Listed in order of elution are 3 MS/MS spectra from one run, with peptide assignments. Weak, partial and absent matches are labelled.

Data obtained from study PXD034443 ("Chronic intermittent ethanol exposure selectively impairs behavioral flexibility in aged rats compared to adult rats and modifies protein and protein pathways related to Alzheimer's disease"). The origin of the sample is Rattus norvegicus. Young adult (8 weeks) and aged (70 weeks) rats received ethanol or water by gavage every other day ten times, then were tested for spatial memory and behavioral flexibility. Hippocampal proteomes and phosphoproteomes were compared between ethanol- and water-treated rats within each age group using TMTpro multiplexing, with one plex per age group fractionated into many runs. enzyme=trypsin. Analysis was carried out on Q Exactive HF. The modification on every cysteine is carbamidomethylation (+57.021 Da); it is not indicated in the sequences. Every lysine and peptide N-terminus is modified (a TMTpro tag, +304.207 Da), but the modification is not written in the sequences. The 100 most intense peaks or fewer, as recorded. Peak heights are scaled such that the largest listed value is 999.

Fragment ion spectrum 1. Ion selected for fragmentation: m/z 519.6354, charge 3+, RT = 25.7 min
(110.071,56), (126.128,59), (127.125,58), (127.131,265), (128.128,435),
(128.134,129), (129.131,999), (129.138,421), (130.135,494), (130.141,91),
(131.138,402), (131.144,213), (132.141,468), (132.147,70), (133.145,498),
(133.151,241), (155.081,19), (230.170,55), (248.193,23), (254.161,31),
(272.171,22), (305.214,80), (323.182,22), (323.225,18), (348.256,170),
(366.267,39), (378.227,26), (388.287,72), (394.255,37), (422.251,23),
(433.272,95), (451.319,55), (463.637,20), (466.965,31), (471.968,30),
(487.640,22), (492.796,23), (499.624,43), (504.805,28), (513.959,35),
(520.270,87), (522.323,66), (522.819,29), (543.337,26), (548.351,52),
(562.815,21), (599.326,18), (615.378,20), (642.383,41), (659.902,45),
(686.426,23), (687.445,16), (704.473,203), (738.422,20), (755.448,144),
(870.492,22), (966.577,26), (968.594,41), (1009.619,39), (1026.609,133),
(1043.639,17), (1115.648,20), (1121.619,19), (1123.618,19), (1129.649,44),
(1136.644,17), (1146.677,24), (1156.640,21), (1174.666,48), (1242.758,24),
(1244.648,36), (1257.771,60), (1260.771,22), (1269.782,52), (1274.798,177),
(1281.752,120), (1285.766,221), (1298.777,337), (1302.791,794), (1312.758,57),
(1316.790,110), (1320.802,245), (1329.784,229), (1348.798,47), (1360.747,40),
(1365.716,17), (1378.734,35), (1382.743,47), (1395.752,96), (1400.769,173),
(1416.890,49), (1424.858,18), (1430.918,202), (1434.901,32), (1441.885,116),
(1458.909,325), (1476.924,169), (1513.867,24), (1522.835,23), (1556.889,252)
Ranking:
* QPRS(+79.97)PRK [good]
Species: Rattus norvegicus | Residues whose order the peaks leave open: P2-R3, P5-R6
Peak assignments:
129.131 → tag reporter
133.145 → tag reporter
130.135 → tag reporter
132.141 → tag reporter
128.128 → tag reporter
129.138 → tag reporter
131.138 → tag reporter
127.131 → tag reporter
1556.889 → precursor
133.151 → tag reporter
131.144 → tag reporter
704.473 → y3
755.448 → b4-H3PO4
128.134 → tag reporter
433.272 → b1
130.141 → tag reporter
305.214 → cleaved tag
132.147 → tag reporter
126.128 → tag reporter
127.125 → tag reporter
451.319 → y1
513.959 → precursor-NH3+++
504.805 → b6-H3PO4++
378.227 → b4-H3PO4++
686.426 → b3
562.815 → y6++
687.445 → y3-NH3

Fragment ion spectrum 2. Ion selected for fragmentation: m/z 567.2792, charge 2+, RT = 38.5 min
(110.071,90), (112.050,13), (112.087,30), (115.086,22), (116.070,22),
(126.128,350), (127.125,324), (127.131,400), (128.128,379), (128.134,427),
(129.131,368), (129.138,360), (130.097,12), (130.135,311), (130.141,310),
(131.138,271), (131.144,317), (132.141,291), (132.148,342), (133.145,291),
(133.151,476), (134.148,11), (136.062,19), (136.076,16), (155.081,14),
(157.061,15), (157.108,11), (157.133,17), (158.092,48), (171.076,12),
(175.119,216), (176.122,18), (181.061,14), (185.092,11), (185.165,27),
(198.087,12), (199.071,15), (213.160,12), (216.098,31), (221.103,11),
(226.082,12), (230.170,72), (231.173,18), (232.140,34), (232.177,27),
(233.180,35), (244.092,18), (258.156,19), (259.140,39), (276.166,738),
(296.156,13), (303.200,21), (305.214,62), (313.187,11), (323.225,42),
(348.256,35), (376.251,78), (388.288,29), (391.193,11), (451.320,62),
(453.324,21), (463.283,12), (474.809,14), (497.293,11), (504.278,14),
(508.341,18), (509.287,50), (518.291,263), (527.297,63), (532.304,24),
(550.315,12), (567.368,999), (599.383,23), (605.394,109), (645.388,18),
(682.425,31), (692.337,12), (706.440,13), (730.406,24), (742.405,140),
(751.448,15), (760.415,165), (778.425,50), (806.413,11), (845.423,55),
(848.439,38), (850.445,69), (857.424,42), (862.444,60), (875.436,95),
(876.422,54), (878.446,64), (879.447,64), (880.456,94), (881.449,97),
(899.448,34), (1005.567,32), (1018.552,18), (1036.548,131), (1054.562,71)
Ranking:
* ASS(+79.97)LDTR [good]
Species: Rattus norvegicus | Residues whose order the peaks leave open: none
Peak assignments:
276.166 → y2
133.151 → tag reporter
128.134 → tag reporter
127.131 → tag reporter
128.128 → tag reporter
129.131 → tag reporter
129.138 → tag reporter
126.128 → tag reporter
132.148 → tag reporter
127.125 → tag reporter
131.144 → tag reporter
130.135 → tag reporter
130.141 → tag reporter
133.145 → tag reporter
132.141 → tag reporter
131.138 → tag reporter
518.291 → precursor-H3PO4++
175.119 → y1
760.415 → b5-H3PO4
376.251 → b1
305.214 → cleaved tag
158.092 → y1-NH3
259.140 → y2-NH3
348.256 → a1
112.087 → Imm-R-NH3
532.304 → b3-H3PO4
258.156 → y2-H2O
176.122 → y1 13C
645.388 → b4-H3PO4
504.278 → y4
463.283 → b2
157.108 → y1-H2O
134.148 → tag reporter
391.193 → y3

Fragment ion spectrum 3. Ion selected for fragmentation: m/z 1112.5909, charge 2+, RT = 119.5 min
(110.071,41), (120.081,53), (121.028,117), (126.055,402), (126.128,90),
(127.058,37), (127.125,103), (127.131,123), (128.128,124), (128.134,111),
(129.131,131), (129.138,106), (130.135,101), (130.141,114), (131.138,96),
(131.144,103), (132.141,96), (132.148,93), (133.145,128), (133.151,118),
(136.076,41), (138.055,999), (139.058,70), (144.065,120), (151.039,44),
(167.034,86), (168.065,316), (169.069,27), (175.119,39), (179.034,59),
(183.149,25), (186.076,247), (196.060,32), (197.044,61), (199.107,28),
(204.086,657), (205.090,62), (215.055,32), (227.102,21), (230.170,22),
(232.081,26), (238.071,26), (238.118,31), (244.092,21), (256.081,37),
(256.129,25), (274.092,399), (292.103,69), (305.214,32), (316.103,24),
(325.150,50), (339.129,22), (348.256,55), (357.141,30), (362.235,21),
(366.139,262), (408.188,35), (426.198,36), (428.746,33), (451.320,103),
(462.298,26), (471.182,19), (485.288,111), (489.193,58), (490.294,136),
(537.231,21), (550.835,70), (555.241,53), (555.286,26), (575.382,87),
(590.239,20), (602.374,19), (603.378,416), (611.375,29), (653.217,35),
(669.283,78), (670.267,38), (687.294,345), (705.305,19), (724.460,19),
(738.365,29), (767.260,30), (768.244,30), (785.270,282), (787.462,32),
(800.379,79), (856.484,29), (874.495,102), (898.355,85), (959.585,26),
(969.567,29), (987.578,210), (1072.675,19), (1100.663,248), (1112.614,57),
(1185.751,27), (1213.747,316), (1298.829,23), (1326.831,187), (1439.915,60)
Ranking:
* GQIPSSLLLLLPTGS(+79.97)TEN [fair]
* GQIPSSLLLLLPTGST(+79.97)EN [speculative]
* GQIPSSLLLLLPT(+79.97)GSTEN [speculative]
Too few site-determining ions to place the modification firmly.
Species: Rattus norvegicus
Peak assignments under the best match:
603.378 → b3
687.294 → y7-H3PO4
1213.747 → b9
785.270 → y7
1100.663 → b8
987.578 → b7
1326.831 → b10
490.294 → b2
129.131 → tag reporter
133.145 → tag reporter
128.128 → tag reporter
127.131 → tag reporter
133.151 → tag reporter
130.141 → tag reporter
128.134 → tag reporter
129.138 → tag reporter
131.144 → tag reporter
127.125 → tag reporter
874.495 → b6
130.135 → tag reporter
132.141 → tag reporter
131.138 → tag reporter
132.148 → tag reporter
126.128 → tag reporter
575.382 → a3
898.355 → y8
800.379 → y8-H3PO4
1439.915 → b11
489.193 → y5-H3PO4
653.217 → int(PTGS(+79.97)TE)
305.214 → cleaved tag
787.462 → b5
238.118 → int(PTG-H2O)
768.244 → y7-NH3
767.260 → y7-H2O
611.375 → int(PSSLLL)
969.567 → b7-H2O
856.484 → b6-H2O
1185.751 → a9
462.298 → a2
959.585 → a7
256.129 → int(PTG)
1298.829 → a10
244.092 → y2-H2O
362.235 → b1
590.239 → y6-H3PO4
1072.675 → a8